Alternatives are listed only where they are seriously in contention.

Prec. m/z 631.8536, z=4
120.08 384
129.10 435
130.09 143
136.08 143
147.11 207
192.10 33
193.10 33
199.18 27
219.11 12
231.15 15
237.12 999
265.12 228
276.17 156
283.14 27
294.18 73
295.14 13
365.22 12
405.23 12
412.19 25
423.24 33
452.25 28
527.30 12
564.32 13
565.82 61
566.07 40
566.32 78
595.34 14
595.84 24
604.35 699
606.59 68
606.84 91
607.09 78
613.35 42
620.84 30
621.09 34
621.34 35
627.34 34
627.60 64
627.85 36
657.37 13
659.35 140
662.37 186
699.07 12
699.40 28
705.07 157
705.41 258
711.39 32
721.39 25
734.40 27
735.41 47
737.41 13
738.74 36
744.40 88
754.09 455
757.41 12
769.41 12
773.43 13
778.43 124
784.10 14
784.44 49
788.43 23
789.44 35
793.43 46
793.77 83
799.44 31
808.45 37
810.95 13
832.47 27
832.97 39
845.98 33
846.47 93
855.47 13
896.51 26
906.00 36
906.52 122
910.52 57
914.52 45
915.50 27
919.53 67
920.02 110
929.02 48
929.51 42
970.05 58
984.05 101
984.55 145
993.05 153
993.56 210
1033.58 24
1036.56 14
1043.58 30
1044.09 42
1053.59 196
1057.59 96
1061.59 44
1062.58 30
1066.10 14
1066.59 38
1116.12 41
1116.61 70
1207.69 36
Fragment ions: y1 +K 147.11 | y2 +F 294.18 | y3 +A 365.22 | y4 +S 452.25 | y10 1207.69 | y10²⁺ 604.35 | y13²⁺ +VRD 789.44 | y14²⁺ +I 845.98 | y15²⁺ +F 919.53 | y15³⁺ 613.35 | y16²⁺ +F 993.05 | y16³⁺ 662.37 | y17³⁺ +K 705.07 | y18³⁺ +F 754.09 | y18⁴⁺ 565.82 | y19³⁺ +Y 808.45 | y19⁴⁺ 606.59 | b2 +TY 265.12 | b3 +F 412.19 | b10²⁺ 659.35 | b18³⁺ 744.40 | b19³⁺ +F 793.43 | y1-H2O 129.10 | y1-NH3 130.09 | y2-H2O 276.17 | y10-H2O²⁺ 595.34 | y10-NH3²⁺ 595.84 | y15-H2O²⁺ 910.52 | y16-H2O²⁺ 984.05 | y16-NH3²⁺ 984.55 | a2 237.12 | prec-H2O⁴⁺ 627.34 | prec-NH3⁴⁺ 627.60 | AF internal 219.11 | FF internal 295.14 | FKF internal 423.24 | imm F 120.08 | imm Y 136.08 | y18⁴⁺ iso1 566.07 | y18⁴⁺ iso2 566.32 | y19⁴⁺ iso1 606.84 | y19⁴⁺ iso2 607.09 | prec-NH3⁴⁺ iso1 627.85 | y17³⁺ iso1 705.41 | b19³⁺ iso1 793.77 | y16²⁺ iso1 993.56
Proposed peptide: TYFKFFIVRDPFERLISAFK (99%)
Modifications: none; Matched intensity: 75%; Bonds covered: 12 of 19; Source protein: Carbohydrate sulfotransferase 10 (CHST10, O43529); Precursor neutral mass: 2523.385 Da

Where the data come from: Sampled organism(s): Homo sapiens. Protease used: trypsin. MS2 fragmentation method: HCD.